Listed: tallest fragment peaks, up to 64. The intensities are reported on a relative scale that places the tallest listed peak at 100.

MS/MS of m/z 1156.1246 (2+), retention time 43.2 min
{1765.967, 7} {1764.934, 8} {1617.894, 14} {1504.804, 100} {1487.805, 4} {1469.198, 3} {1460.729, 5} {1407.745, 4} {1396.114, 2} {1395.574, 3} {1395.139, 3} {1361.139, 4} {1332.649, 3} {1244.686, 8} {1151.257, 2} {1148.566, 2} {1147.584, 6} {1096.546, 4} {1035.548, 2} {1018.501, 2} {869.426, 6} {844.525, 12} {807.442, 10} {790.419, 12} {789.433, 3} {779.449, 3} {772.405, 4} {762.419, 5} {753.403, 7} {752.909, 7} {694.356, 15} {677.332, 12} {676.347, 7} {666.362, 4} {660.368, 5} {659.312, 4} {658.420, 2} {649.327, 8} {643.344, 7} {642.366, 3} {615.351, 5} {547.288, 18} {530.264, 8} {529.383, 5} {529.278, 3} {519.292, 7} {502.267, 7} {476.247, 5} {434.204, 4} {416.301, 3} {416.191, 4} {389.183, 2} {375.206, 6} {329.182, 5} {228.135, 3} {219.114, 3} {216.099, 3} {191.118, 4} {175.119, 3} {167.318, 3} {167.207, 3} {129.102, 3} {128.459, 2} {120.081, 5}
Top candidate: AFTNLFLPYSPTDSVELKLR [very high]
Chemical formula: C108H167N25O31
Monoisotopic mass: 2310.2260 Da
Mass error: +3.7 ppm
Explained intensity: 68%
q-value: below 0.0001
Observed mass: 2310.235 Da
Order taken from the database: A1-F2, T3-N4, S10-D13, S14-V15, K18-L19
Peak annotations:
m/z 1504.804: y13
m/z 547.288: b5
m/z 694.356: b6
m/z 1617.894: y14
m/z 677.332: b6-NH3
m/z 844.525: y7
m/z 790.419: b7-NH3
m/z 807.442: b7
m/z 530.264: b5-NH3
m/z 1244.686: y11
m/z 519.292: a5
m/z 752.909: y13²⁺
m/z 676.347: b6-H2O
m/z 375.206: int NLF
m/z 329.182: int TNL
m/z 120.081: Imm-F
m/z 529.383: y4
m/z 666.362: a6
m/z 191.118: a2
m/z 416.191: b4-H2O
m/z 1407.745: y12
m/z 434.204: b4
m/z 216.099: int TN
m/z 175.119: y1
m/z 789.433: b7-H2O
m/z 219.114: b2
m/z 228.135: int NL
m/z 779.449: a7
m/z 529.278: b5-H2O
m/z 416.301: y3
m/z 658.420: y5

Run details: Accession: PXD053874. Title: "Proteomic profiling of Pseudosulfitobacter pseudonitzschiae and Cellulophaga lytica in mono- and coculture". Species listed for the study: Cellulophaga lytica and Pseudosulfitobacter pseudonitzschiae. Sample details: material: cells from agar colonies; medium: RMAR agar (1.2% agar). Proteins were proteolysed with trypsin. Measured on Orbitrap Exploris 480 (HCD).